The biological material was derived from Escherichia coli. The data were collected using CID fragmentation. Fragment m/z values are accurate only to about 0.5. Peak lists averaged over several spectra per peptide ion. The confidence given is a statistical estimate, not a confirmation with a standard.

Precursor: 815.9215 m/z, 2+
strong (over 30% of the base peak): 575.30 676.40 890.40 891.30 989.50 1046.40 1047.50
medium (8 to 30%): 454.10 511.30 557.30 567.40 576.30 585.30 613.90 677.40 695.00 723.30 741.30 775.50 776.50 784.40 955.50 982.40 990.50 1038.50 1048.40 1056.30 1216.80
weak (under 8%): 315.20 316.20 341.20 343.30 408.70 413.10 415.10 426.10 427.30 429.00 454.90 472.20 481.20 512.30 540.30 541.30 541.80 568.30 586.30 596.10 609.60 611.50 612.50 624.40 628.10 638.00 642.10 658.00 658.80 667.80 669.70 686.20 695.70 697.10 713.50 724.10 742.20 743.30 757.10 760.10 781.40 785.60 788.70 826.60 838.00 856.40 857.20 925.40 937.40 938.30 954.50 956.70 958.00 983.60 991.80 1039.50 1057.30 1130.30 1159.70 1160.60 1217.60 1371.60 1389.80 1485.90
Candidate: IEGDGIGVDVTPAM(+15.99)LK (confidence 0.99)
Modified residues: oxidation on M14
Bonds covered: 9 of 15
Protein's organism: Escherichia coli
Fragment assignments:
ion	m/z
b4	415.10
b5-18	454.10
b5	472.20
a6 or y5-18	557.30
b6-18	567.40
y5	575.30
y5 13C	576.30
b6	585.30
b6 13C	586.30
b7-18	624.40
y6	676.40
y6 13C	677.40
y14^2+	695.00
b8-18	723.30
b8	741.30
b8 13C	742.20
y7	775.50
y7 13C	776.50
b9	856.40
y8	890.40
y8 13C	891.30
b10-18	937.40
b10-18 13C	938.30
b10	955.50
y9	989.50
y9 13C	990.50
b11-18	1038.50
b11-18 13C	1039.50
y10	1046.40
y10 13C	1047.50
b11	1056.30
b11 13C	1057.30
y11	1159.70
y11 13C	1160.60
y12	1216.80